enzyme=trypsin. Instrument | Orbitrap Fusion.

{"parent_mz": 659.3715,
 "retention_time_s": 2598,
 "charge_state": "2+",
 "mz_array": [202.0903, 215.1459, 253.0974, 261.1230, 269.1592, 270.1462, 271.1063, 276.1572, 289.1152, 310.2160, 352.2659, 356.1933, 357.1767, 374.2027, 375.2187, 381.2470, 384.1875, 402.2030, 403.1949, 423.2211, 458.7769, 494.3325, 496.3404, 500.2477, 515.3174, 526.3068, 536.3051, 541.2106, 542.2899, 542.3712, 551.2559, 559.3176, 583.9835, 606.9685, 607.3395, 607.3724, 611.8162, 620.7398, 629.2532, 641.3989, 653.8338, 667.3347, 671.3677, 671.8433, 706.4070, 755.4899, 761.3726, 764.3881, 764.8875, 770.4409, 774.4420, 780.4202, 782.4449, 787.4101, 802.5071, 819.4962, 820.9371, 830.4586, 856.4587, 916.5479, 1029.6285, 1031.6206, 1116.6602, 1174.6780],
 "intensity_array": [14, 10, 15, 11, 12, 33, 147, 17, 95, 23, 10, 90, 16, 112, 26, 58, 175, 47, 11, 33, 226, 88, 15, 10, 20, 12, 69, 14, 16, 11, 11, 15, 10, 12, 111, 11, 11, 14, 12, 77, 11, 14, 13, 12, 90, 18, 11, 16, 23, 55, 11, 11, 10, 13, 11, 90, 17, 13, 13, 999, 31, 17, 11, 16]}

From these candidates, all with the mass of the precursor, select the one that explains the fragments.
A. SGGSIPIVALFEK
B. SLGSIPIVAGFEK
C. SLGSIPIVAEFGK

A, sequence SGGSIPIVALFEK.

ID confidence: 99%
Explained peaks:
* 276.1572 = y2
* 423.2211 = y3
* 536.3051 = y4
* 607.3395 = y5
* 706.4070 = y6
* 819.4962 = y7
* 916.5479 = y8
* 458.7769 = y8++
* 1029.6285 = y9
* 515.3174 = y9++
* 1116.6602 = y10
* 289.1152 = b4
* 402.2030 = b5
* 782.4449 = b9
* 271.1063 = b4-H2O
* 384.1875 = b5-H2O
* 374.2027 = a5
* 381.2470 = internal PIVA
* 494.3325 = internal PIVAL
* 641.3989 = internal PIVALF